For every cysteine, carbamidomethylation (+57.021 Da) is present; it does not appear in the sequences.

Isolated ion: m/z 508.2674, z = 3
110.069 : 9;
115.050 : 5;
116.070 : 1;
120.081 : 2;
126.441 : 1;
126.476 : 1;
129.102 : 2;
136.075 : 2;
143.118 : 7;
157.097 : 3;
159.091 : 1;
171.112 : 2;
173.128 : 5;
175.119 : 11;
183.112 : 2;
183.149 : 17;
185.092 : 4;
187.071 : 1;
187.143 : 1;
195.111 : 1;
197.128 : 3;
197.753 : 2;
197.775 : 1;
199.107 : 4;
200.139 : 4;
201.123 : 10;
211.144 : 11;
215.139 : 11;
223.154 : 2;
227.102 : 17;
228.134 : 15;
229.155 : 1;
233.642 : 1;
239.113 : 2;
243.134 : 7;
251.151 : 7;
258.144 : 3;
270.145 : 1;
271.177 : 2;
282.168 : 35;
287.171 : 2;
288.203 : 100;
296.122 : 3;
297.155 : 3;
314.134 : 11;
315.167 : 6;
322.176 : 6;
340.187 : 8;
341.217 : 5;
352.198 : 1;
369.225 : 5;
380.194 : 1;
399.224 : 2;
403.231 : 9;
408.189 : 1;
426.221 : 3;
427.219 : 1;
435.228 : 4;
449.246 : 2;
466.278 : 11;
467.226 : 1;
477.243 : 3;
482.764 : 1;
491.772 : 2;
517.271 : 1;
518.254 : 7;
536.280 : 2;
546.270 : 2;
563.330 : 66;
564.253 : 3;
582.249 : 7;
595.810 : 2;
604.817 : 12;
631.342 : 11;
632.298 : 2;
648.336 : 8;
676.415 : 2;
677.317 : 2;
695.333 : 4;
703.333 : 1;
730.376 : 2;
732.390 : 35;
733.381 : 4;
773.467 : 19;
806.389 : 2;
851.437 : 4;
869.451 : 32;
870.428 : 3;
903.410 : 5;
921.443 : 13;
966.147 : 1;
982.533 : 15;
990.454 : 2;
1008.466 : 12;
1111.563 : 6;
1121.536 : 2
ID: GGLSPELHTLDDIR
Assignment confidence: 99%
Chemical formula: C65H107N19O23
Calculated mass: 1521.7787 Da
Share of listed intensity explained: 63%
Bonds covered: 13 of 13
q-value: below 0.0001
Organism: Sordaria macrospora
Observed mass: 1521.780 Da
Peptide ends: one end was not made by the enzyme
Fragment matches: 110.069 = immonium H; 115.050 = b2; 143.118 = int GL-CO; 157.097 = int SP-CO; 171.112 = int GL; 173.128 = int LS-CO; 175.119 = y1; 183.112 = int LS-H2O; 185.092 = int SP; 187.143 = int TL-CO; 197.128 = int TL-H2O; 199.107 = int PE-CO; 200.139 = a3; 201.123 = int LS; 215.139 = int TL; 223.154 = int LH-CO; 227.102 = int PE; 228.134 = b3; 239.113 = int HT; 243.134 = int EL; 251.151 = int LH; 258.144 = int GLS; 271.177 = y2-NH3; 287.171 = a4; 288.203 = y2; 296.122 = int SPE-H2O; 297.155 = b4-H2O; 314.134 = int SPE; 315.167 = b4; 322.176 = int PEL-H2O; 340.187 = int PEL; 352.198 = int LHT; 380.194 = int ELH; 403.231 = y3; 426.221 = y7-H2O²⁺; 427.219 = int LSPE; 435.228 = y7²⁺; 467.226 = int HTLD; 477.243 = int PELH; 482.764 = y8-H2O²⁺; 491.772 = y8²⁺; 518.254 = y4; 595.810 = y10-H2O²⁺; 604.817 = y10²⁺; 631.342 = y5; 648.336 = y11²⁺; 732.390 = y6; 733.381 = y13²⁺; 851.437 = y7-H2O; 869.451 = y7; 982.533 = y8; 1111.563 = y9

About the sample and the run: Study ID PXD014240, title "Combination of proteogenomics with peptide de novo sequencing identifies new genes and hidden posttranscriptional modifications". This one is from Sordaria macrospora. Experimental condition: strain: R19027 (wild type); genotype: wild type; genome: PRJNA391581; material: mycelium; time: 7 days; medium: BMM liquid medium; method: trypsin digestion, pH 8. Proteins were subjected to digestion with trypsin.